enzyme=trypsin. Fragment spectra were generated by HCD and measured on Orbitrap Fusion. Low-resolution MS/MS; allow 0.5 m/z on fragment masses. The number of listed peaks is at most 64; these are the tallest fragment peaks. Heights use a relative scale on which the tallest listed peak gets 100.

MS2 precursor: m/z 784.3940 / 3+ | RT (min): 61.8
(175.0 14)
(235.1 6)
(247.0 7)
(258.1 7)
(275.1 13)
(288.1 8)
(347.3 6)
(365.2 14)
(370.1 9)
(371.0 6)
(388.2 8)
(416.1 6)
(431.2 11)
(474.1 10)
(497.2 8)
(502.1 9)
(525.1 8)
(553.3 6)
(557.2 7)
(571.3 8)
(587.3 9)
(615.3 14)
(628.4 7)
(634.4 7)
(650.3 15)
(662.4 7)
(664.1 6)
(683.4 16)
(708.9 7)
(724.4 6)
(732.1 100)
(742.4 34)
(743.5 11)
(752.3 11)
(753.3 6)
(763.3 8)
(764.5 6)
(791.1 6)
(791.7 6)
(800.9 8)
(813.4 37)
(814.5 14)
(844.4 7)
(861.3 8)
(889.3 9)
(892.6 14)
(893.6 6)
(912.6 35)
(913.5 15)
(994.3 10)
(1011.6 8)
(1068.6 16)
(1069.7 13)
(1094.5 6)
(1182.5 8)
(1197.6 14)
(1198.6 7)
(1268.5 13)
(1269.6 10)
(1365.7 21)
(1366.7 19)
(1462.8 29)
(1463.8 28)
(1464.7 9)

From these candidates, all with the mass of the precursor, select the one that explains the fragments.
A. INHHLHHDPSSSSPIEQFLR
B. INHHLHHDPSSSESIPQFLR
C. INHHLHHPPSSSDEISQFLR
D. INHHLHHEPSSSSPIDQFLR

Option C: INHHLHHPPSSSDEISQFLR.

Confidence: very strong, 99%
Labelled peaks: [(175.0, "y1"), (288.1, "y2"), (347.3, "b3-H2O"), (365.2, "b3"), (502.1, "b4"), (587.3, "a5"), (615.3, "b5"), (650.3, "y5"), (683.4, "y12++"), (708.9, "y18+++"), (724.4, "a6"), (732.1, "y13++"), (752.3, "b6"), (753.3, "b6 isotope"), (763.3, "y6"), (800.9, "y14++"), (889.3, "b7"), (892.6, "y7"), (893.6, "y7 isotope"), (994.3, "y17++"), (1094.5, "y9"), (1268.5, "y11"), (1269.6, "y11 isotope"), (1365.7, "y12"), (1366.7, "y12 isotope"), (1462.8, "y13"), (1463.8, "y13 isotope")]